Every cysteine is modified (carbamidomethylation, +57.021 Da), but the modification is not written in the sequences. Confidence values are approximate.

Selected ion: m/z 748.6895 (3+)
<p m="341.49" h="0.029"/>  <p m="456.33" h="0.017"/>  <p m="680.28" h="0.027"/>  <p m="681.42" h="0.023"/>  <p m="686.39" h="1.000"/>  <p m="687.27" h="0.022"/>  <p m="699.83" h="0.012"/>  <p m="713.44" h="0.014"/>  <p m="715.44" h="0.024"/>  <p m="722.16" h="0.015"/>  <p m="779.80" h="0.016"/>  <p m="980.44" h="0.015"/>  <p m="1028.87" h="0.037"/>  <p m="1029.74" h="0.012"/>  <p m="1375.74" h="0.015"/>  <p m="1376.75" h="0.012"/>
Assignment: TSPN[Deamidated]GNDTSSVSGWGDPKPALR
How sure: uncertain, 45%
Alternatives: TSPNGN[Deamidated]DTSSVSGWGDPKPALR, outside chance, 10%
Same sequence; the site is what is uncertain.
Marked peaks, assuming the first: 456.33: y4+; 686.39: y20+++; 715.44: y21+++; 1028.87: y20++

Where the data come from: Sampled organism(s): Homo sapiens. Sample details: strain: MDA-MB-231; material: cells; extract: avidin pulldown of biotinylated proteins. Proteolytic enzyme: trypsin. MS used: LTQ Orbitrap Velos. Fragment tolerance: 0.5 m/z.